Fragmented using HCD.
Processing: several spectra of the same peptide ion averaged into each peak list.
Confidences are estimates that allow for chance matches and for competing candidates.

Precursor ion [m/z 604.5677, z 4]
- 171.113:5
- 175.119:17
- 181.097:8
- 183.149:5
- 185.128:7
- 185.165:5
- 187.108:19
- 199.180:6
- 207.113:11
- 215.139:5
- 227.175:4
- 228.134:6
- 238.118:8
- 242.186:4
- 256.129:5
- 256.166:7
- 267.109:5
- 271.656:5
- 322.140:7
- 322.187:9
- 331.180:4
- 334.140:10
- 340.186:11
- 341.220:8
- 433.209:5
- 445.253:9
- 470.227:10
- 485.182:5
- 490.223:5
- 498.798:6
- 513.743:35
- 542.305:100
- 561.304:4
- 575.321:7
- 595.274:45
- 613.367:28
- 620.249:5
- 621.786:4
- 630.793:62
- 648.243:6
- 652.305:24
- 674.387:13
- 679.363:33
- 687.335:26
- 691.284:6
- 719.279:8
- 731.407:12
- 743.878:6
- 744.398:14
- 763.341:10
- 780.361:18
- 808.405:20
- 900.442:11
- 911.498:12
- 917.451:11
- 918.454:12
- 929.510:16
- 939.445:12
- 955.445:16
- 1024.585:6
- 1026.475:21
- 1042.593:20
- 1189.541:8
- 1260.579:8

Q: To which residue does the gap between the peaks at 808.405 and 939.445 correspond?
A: The distance between the peaks is 131.040, which fits the residue mass of methionine (M), 131.040.

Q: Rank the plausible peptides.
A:
1. LKDAFVGPTLIAYSMEHPGAAAR - 0.99

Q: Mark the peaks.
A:
175.119  y1
185.128  IA internal
199.180  LI-CO internal
215.139  TL internal
227.175  LI internal
238.118  GPT-H2O internal
242.186  b2
256.129  GPT internal
267.109  EH internal
271.656  y6^2
322.140  AYS internal
334.140  DAF internal
340.186  y7^2
433.209  DAFV internal
445.253  y5
470.227  y9^2
485.182  SMEH internal
513.743  y10^2
542.305  y6
575.321  b5
595.274  y11^2
621.786  y12-H2O^2
630.793  y12^2
674.387  b6
679.363  y7
687.335  y13^2
731.407  b7
743.878  y14^2
808.405  y8
911.498  b9-H2O
929.510  b9
939.445  y9
1024.585  b10-H2O
1026.475  y10
1042.593  b10
1189.541  y11
1260.579  y12

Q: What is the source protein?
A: Large ribosomal subunit protein uL10 (rplJ, P0A7J3), residues 72 to 94.

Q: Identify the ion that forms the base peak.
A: For m/z 542.305, the assignment is y6: the last 6 residues (PGAAAR), charge 1+.

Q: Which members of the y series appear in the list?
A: y1, y5, y6, y7, y8, y9, y10, y11, y12, y13 and y14.

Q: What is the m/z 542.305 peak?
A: The signal at m/z 542.305 corresponds to y6, namely the last 6 residues (PGAAAR), charge 1+.